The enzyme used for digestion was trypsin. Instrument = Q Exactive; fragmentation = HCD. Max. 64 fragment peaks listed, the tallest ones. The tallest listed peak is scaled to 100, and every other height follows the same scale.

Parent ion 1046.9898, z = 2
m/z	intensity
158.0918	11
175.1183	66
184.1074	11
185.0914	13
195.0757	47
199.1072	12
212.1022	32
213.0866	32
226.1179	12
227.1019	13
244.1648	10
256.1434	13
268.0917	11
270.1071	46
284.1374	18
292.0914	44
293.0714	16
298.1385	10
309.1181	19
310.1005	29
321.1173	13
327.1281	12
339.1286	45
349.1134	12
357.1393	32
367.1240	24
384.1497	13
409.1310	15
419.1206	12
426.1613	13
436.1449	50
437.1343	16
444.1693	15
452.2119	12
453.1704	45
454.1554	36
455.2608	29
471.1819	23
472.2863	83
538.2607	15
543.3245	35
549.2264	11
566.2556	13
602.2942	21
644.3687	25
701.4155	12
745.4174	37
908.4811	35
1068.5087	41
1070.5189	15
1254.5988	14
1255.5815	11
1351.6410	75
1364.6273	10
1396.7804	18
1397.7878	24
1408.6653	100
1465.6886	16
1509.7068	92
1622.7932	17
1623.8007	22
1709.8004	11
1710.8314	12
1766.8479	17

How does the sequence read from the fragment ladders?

Neutral mass 2091.965 Da (precursor m/z 1046.9898, 2+).

y ions read from the C-terminal end; the starting point is water plus a proton (19.018):
y1 175.1183: +156.1005 = R
y(n) 472.2863: +297.1680 = a gap, not read here
y(n) 543.3245: +71.0382 = A
y(n) 644.3687: +101.0442 = T
y(n) 745.4174: +101.0487 = T
y(n) 908.4811: +163.0637 = Y
y(n) 1068.5087: +160.0276 = C(+57.02)
y(n) 1254.5988: +186.0901 = W
y(n) 1351.6410: +97.0422 = P
y(n) 1408.6653: +57.0243 = G
y(n) 1509.7068: +101.0415 = T
y(n) 1622.7932: +113.0864 = L/I
y(n) 1766.8479: +144.0547 = perhaps G + S (order unknown)
Remaining mass between the last y ion and MH+: 326.12 = a gap consistent with Y + Y

Reading the b ions from the N-terminus, with a proton (1.007) as the start:
b2 212.1022: +211.0949 = perhaps N + P (order unknown)
b3 327.1281: +115.0259 = D
b4 384.1497: +57.0216 = G
b5 471.1819: +87.0322 = S

That gives [gap 211.0949]DGSLTGPWC[Carbamidomethyl]YTTA[gap 297.1680]R; these steps do not settle the rest. L is written for L/I.

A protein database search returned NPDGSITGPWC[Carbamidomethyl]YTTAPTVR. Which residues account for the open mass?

NP weighs 211.096, for the gap of 211.0949.
PTV weighs 297.169, for the gap of 297.1680.
Its calculated mass is 2091.968 Da, and the precursor gives 2091.965.

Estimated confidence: almost certain, 99%
Explained peaks:
m/z 158.0918: y1-17
m/z 175.1183: y1
m/z 184.1074: a2
m/z 185.0914: internal PD-28
m/z 195.0757: b2-17
m/z 199.1072: internal PT
m/z 212.1022: b2
m/z 213.0866: internal PD
m/z 256.1434: internal PW-28
m/z 270.1071: internal PDG
m/z 284.1374: internal PW
m/z 309.1181: b3-18
m/z 310.1005: b3-17
m/z 327.1281: b3
m/z 357.1393: internal PDGS
m/z 367.1240: b4-17
m/z 384.1497: b4
m/z 444.1693: internal PWC[Carbamidomethyl]
m/z 453.1704: b5-18
m/z 454.1554: b5-17
m/z 455.2608: y4-17
m/z 471.1819: b5
m/z 472.2863: y4
m/z 543.3245: y5
m/z 566.2556: b6-18
m/z 644.3687: y6
m/z 745.4174: y7
m/z 908.4811: y8
m/z 1068.5087: y9
m/z 1254.5988: y10
m/z 1351.6410: y11
m/z 1408.6653: y12
m/z 1509.7068: y13
m/z 1622.7932: y14
m/z 1623.8007: y14 isotope
m/z 1766.8479: y16